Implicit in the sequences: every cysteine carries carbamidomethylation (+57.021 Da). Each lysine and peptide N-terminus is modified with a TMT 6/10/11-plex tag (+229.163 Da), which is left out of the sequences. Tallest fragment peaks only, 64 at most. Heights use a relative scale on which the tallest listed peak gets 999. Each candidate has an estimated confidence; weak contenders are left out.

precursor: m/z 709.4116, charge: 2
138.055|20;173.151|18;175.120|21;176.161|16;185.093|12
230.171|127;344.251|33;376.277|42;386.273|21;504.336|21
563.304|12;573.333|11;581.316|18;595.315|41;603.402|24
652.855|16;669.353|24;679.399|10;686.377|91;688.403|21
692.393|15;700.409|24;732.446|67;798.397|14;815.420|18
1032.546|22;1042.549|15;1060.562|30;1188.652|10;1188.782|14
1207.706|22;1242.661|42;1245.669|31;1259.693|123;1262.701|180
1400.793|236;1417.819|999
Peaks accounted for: 376.277 (y1) | 504.336 (y2) | 603.402 (y3) | 732.446 (y4) | 1032.546 (y7) | 386.273 (b1) | 686.377 (b4) | 815.420 (b5) | 1042.549 (b7) | 669.353 (b4-NH3) | 798.397 (b5-NH3) | 700.409 (parent-H2O(2+)) | 1417.819 (parent) | 230.171 (tag ion)
Peptide: RGQDEVQK
Estimated probability: 0.99
Alternatives: none found
PTMs: only the fixed ones
Chemical formula: C54[13C]8H106N16[15N]2O19
Bonds covered: 5 of 7
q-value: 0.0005
From protein: Ribosome-recycling factor (frr, Q0KA19)
Location: 156-163
Protein's organism: Cupriavidus necator
Measured neutral mass: 1416.809 Da
Order not shown by the fragments: G2-D4

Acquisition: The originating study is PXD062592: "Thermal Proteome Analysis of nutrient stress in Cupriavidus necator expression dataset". The material is from Cupriavidus necator H16. Sample conditions: strain: H16; material: cells. Peptides were produced with trypsin as the protease. The data come from Q Exactive. Note that fragments of known charge are reported as if singly charged.